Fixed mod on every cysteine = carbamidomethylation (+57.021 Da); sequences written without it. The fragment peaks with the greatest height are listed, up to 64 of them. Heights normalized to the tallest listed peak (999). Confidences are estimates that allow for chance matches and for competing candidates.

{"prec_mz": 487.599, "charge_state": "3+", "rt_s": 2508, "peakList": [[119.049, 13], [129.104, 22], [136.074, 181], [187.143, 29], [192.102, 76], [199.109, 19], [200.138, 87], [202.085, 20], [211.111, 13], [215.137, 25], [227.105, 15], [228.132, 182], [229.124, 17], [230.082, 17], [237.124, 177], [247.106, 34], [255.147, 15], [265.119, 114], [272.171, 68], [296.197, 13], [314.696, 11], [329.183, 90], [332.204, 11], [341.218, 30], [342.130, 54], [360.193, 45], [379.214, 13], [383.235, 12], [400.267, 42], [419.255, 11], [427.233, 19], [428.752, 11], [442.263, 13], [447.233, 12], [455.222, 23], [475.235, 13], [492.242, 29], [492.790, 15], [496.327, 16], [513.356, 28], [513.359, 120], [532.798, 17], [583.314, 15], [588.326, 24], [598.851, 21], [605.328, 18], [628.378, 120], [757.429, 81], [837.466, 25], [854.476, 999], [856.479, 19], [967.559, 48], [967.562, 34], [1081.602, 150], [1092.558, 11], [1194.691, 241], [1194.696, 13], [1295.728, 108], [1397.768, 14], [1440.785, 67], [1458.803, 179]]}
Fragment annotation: 379.214 (y3) | 588.326 (y10^2) | 199.109 (b2) | 854.476 (b8)
Best hit: PTSVLWAVDLFGR
Probability correct: 30%
Measured neutral mass: 1459.775 Da
Probably co-isolated: YTINIPEDLKPR (3+), giving 265.119 (b2) | 272.171 (y2) | 400.267 (y3) | 492.242 (b4) | 605.328 (b5) | 628.378 (y5) | 967.559 (y8) | 1081.602 (y9) | 1194.691 (y10) | 1295.728 (y11)

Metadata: Protein digestion was performed with trypsin.